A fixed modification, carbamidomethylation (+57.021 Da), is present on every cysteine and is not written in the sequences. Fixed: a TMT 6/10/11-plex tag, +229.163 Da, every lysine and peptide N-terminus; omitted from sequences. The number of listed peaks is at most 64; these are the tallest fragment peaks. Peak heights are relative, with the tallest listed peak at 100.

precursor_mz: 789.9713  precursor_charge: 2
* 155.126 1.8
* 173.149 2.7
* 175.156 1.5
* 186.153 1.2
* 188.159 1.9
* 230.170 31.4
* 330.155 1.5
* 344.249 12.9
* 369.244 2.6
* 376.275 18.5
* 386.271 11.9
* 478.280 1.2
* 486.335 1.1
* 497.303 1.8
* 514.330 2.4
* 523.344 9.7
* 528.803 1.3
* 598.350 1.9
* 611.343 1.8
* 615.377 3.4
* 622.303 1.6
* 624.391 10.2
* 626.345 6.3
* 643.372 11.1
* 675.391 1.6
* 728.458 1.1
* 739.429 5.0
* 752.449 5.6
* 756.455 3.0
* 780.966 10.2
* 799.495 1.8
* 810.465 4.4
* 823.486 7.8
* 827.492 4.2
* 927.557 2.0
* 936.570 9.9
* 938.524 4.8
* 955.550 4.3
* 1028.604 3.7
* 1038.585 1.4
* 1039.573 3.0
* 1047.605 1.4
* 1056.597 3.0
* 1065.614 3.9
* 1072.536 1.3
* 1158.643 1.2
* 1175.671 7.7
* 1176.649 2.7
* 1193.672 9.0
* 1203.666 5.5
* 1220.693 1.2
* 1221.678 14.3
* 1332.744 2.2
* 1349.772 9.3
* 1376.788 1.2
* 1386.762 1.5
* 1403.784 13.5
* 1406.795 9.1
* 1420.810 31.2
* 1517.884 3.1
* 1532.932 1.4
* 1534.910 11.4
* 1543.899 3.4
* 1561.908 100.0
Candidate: RQELAQTFK 99%
Modifications: only the fixed ones
Calculated monoisotopic mass: 1577.9295 Da
Share of listed intensity explained: 47%
Bond coverage: 8 of 8
Taxon: Staphylococcus aureus
Order not fixed by the main ion series: none
What each peak is:
376.28: y1 +K
523.34: y2 +F
624.39: y3 +T
752.45: y4 +Q
823.49: y5 +A
936.57: y6 +L
1065.61: y7 +E
1193.67: y8 +Q
386.27: b1 +R
514.33: b2 +Q
643.37: b3 +E
756.46: b4 +L
827.49: b5 +A
955.55: b6 +Q
478.28: b6^2+
1056.60: b7 +T
528.80: b7^2+
1203.67: b8 +F
1047.61: y7-H2O
1175.67: y8-H2O
1176.65: y8-NH3
497.30: b2-NH3
626.35: b3-NH3
739.43: b4-NH3
810.47: b5-NH3
938.52: b6-NH3
1038.59: b7-H2O
1039.57: b7-NH3
486.34: a2
615.38: a3
728.46: a4
799.50: a5
927.56: a6
1028.60: a7
780.97: p-H2O^2+
230.17: cleaved tag

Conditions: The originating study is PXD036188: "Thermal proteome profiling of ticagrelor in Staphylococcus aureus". The sample was prepared from Staphylococcus aureus. Sample details: tmt mix: ticagrelor doses and temperatures (2D thermal proteome profiling). enzyme=trypsin. Instrument of acquisition: Q Exactive.